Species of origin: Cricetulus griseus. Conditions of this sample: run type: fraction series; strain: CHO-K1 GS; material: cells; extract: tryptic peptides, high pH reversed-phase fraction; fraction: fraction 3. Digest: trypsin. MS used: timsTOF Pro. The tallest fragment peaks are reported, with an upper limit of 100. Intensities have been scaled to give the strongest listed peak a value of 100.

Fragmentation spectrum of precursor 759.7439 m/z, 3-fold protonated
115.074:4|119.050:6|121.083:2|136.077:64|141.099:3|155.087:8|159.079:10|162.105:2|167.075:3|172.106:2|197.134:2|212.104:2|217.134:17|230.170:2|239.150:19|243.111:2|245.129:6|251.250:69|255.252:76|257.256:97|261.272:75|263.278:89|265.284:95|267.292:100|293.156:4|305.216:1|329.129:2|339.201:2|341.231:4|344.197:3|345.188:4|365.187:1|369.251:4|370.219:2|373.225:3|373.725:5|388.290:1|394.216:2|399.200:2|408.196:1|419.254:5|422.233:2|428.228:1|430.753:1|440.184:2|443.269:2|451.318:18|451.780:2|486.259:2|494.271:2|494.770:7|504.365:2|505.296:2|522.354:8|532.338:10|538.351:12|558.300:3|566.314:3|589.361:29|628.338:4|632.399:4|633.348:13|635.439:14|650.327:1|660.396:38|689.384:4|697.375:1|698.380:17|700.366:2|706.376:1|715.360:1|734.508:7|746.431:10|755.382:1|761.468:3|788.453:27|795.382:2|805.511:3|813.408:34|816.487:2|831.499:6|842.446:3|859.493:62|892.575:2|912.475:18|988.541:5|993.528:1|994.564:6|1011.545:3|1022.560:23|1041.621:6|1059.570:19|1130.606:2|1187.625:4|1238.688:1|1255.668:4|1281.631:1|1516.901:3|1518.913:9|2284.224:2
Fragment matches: imm. Y at 136.077; b6 at 859.493; b4 at 660.396; y4 at 813.408; b3 at 589.361; b5 at 788.453; b7 at 1022.560; y1 at 451.318; y5 at 912.475; y3 at 698.380; y2 at 538.351; b2 at 532.338; a6 at 831.499; a7 at 994.564; b1 at 419.254; y8 at 1255.668; y8²⁺ at 628.338; a4 at 632.399; int. PFV at 344.197; y6 at 1011.545; y6-H2O at 993.528; intact tag at 305.216
Sequences that fit: {"(+304.21)-NLGAQAYPFVVDC(+57.02)SK(+304.21)": 0.99}
Modified residues: a TMTpro tag on the N-terminus, carbamidomethylation on C13 and a TMTpro tag on K15
Formula: C90[13C]14H163N21[15N]4O29S
Error: -0.9 ppm
Bonds covered: 13 of 14
Protein: Estradiol 17-beta-dehydrogenase 11 (Hsd17b11, A0A3L7INX4)
Species: Cricetulus griseus
Order not shown by the fragments: P8-F9
Likely interfering peptide: (+304.21)-AEQINQAAGEASAVLAK(+304.21), charge 3, m/z 760.43; its peaks: b2 at 505.296; y2 at 522.354; b3 at 633.348; y3 at 635.439; y4 at 734.508; b4 at 746.431; y6 at 892.575; b6 at 988.541; b7 at 1059.570; b8 at 1130.606; b9 at 1187.625